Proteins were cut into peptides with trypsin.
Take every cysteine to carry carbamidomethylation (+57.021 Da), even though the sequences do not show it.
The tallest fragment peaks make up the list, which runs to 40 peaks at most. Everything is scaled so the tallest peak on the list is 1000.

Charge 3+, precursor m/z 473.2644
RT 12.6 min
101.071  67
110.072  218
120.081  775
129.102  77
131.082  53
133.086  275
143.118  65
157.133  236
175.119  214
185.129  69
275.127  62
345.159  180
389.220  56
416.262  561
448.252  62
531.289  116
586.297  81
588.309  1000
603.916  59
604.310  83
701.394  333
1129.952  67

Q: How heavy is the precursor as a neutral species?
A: Using (m/z − 1.00728) × 3, the mass is 1416.771 Da.

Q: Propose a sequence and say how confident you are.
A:
1. QSFAGIIIGDQIR, 99%

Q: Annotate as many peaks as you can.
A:
  101.071 a1
  120.081 imm F
  175.119 y1
  345.159 b3-H2O
  389.220 internal-FAGI
  416.262 y3
  531.289 y4
  586.297 b6-H2O
  588.309 y5
  604.310 b6
  701.394 y6